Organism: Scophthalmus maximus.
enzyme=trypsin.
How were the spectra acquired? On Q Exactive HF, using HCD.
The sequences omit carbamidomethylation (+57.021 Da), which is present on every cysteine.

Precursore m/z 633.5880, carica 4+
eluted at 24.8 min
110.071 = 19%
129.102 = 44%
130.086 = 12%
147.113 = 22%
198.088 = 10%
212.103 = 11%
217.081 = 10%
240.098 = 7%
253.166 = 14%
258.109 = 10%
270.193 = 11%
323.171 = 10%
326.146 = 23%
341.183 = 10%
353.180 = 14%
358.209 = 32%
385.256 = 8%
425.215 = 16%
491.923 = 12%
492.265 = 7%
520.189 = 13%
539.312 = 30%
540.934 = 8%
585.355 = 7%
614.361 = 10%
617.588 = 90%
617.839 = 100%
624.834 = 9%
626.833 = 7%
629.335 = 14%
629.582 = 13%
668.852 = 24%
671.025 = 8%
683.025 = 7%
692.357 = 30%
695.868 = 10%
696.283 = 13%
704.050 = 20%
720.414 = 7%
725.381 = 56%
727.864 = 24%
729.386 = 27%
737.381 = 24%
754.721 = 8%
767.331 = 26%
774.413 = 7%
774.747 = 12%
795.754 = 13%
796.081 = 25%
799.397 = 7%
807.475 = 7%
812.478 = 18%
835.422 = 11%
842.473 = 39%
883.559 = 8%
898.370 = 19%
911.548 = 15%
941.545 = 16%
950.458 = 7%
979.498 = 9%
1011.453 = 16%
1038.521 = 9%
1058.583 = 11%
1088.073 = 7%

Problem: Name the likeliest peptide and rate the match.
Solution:
1) LRPAFLGGVM[Oxidation]HGSDNRPPGVVPNK, probability 0.99

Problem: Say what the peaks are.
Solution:
110.071 → immonium H
129.102 → y1-H2O
130.086 → y1-NH3
147.113 → y1
212.103 → int(PN)
253.166 → b2-NH3
270.193 → b2
341.183 → y3-NH3
358.209 → y3
491.923 → y14+++
539.312 → y10++
540.934 → y15+++
585.355 → b5
617.588 → precursor-CH4SO++++
617.839 → precursor-CH4SO++++ M+1
626.833 → b12++
629.335 → precursor-NH3++++
629.582 → precursor-NH3++++ M+1
668.852 → y13++
692.357 → b20+++
725.381 → b21+++
727.864 → b14++
737.381 → y14++
754.721 → y22+++
795.754 → b23+++
807.475 → y8
812.478 → b8
911.548 → b9
979.498 → b19-H2O++
1038.521 → y20-H2O++
1058.583 → b10

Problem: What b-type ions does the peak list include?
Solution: b2, b5, b8, b9, b10, b12, b14, b20, b21 and b23.

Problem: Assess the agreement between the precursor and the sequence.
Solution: The error is +0.1 ppm relative to the theoretical m/z of 633.5880.

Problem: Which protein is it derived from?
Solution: Glutathione S-transferase kappa 1 (F2P81_002036, A0A2U9AXR4), residues 38 to 61 (not unique: other genes encoding it, 1).